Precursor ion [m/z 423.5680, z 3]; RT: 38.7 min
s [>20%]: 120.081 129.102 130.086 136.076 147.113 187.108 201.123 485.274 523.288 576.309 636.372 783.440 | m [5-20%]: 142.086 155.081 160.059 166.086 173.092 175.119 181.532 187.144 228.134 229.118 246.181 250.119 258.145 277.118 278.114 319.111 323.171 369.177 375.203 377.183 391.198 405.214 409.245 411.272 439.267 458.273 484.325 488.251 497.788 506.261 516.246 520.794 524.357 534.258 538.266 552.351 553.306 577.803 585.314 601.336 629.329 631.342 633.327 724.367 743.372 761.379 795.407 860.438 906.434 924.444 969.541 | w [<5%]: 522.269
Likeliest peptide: VEAK[+58.0055]FINYVK
Est. probability: 0.75
Measured neutral mass: 1267.682 Da
Annotation:
147.113	y1
246.181	y2
409.245	y3
523.288	y4
636.372	y5
783.440	y6
969.541	y7
485.274	y7++
520.794	y8++
585.314	y9++
229.118	b2
633.327	b5
129.102	y1-H2O
130.086	y1-NH3
506.261	y4-NH3
576.309	y9-H2O++
201.123	a2
228.134	internal IN
250.119	internal NY-CO
258.145	internal AK[+58.0055]
278.114	internal NY
375.203	internal FIN
377.183	internal NYV
391.198	internal INY
405.214	internal AK[+58.0055]F
534.258	internal EAK[+58.0055]F
538.266	internal FINY
120.081	imm. F
136.076	imm. Y

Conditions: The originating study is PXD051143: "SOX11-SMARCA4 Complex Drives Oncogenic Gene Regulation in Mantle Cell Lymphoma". This one is from Homo sapiens. Conditions of this sample: strain: JVM2; material: nuclear protein extract; genotype: BioID2 only (control); treatment: doxycycline 0.1 ug/mL and biotin 50 uM; time: 24 h; extract: streptavidin pull-down of biotinylated proteins. Digestion was done with trypsin. Run on Orbitrap Fusion Lumos, fragmented with HCD.